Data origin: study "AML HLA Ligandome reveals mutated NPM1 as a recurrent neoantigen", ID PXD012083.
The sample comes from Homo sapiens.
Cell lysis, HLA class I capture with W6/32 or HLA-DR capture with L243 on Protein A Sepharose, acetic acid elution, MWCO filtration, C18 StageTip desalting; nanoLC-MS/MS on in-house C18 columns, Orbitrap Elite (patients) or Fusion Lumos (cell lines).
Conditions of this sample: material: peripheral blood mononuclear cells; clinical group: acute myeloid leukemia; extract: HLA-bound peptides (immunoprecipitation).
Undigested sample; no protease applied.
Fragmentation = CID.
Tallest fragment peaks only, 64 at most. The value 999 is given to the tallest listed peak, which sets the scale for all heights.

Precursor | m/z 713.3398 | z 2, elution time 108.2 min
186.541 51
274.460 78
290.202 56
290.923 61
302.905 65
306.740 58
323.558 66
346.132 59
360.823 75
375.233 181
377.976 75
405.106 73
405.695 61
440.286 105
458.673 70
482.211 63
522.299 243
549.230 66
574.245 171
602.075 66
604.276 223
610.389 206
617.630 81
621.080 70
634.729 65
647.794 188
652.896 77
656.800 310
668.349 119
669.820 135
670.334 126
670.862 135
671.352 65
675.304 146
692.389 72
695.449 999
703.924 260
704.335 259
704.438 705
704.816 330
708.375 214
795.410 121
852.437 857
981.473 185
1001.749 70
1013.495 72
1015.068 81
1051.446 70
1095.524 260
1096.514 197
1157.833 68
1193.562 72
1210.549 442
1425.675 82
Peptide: SKDNEGSWFRSL
Confidence: 99%
Modifications: none | Theoretical neutral mass: 1424.6684 Da | Explained intensity: 43% | Backbone bonds with an ion: 11 of 11 | Taxon: Homo sapiens | Measured neutral mass: 1424.665 Da | Residues whose order the peaks leave open: none
Peak identities: 375.233 (y3); 522.299 (y4); 708.375 (y5); 795.410 (y6); 852.437 (y7); 981.473 (y8); 1095.524 (y9); 1210.549 (y10); 669.820 (y11^2); 574.245 (b5); 1051.446 (b9); 604.276 (b10^2); 647.794 (b11^2); 704.335 (parent-H2O^2); 704.816 (parent-NH3^2); 1425.675 (parent)